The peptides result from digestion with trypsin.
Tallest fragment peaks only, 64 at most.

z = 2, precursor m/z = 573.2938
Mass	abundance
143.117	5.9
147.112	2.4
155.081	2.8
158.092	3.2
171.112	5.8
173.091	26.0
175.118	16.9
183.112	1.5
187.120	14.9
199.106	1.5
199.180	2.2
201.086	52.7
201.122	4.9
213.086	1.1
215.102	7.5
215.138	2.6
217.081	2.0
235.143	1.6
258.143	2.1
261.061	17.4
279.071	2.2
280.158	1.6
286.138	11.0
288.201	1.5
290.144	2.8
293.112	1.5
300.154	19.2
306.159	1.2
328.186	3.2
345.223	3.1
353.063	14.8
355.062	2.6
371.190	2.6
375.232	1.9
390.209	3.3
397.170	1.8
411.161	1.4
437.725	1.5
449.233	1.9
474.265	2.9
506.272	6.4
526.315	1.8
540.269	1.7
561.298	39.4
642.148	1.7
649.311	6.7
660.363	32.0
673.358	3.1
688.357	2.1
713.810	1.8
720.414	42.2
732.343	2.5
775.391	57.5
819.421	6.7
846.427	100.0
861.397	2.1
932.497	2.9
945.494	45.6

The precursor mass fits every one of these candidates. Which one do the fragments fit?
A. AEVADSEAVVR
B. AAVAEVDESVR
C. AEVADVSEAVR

C: AEVADVSEAVR. Match counts for b and y ions: 8 for A, 1 for B and 11 for C.

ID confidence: 99%
Assignments: 143.117 = int VA-CO; 158.092 = y1-NH3+; 171.112 = int VA; 173.091 = a2+; 175.118 = y1+; 201.086 = b2+; 215.102 = int DV; 217.081 = int SE; 286.138 = int VAD; 300.154 = b3+; 345.223 = y3+; 371.190 = b4+; 474.265 = y4+; 561.298 = y5+; 660.363 = y6+; 775.391 = y7+; 846.427 = y8+; 945.494 = y9+